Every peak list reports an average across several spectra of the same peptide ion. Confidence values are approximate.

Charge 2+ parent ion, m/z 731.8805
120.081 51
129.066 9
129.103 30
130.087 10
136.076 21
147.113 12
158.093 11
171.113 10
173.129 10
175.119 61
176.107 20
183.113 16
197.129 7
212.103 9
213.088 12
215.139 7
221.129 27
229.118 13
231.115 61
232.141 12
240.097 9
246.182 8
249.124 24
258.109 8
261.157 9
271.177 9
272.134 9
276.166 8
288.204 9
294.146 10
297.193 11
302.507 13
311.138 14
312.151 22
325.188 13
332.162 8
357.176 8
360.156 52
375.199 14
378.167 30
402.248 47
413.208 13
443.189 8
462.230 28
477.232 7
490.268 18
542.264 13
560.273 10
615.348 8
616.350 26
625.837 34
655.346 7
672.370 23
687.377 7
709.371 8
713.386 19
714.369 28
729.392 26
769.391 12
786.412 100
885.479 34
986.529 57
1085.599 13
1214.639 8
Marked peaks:
m/z 786.41: y8
m/z 231.12: b2-H2O
m/z 986.53: y10
m/z 360.16: b3-H2O
m/z 120.08: immonium F
m/z 885.48: y9
m/z 378.17: b3
m/z 129.10: y1-H2O
m/z 462.23: y4
m/z 221.13: a2
m/z 729.39: y7
m/z 249.12: b2
m/z 672.37: y6
m/z 375.20: y3
m/z 1085.60: y11
m/z 325.19: internal-GGPL
m/z 229.12: internal-EV
m/z 147.11: y1
m/z 769.39: y8-NH3
m/z 560.27: b5-H2O
m/z 130.09: y1-NH3
m/z 261.16: y2
m/z 212.10: internal-GGP
m/z 1214.64: y12
m/z 655.35: y6-NH3
m/z 477.23: b4
Likeliest peptide: FTEVTVGGPLSNNK (prob. 99%)
Modified residues: none; Formula: C64H103N17O22; Explained intensity: 54%; Bonds covered: 11 of 13; Order not fixed by the main ion series: F1-T2, P9-L10

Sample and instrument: Organism of origin: Escherichia coli. Fragmented by HCD.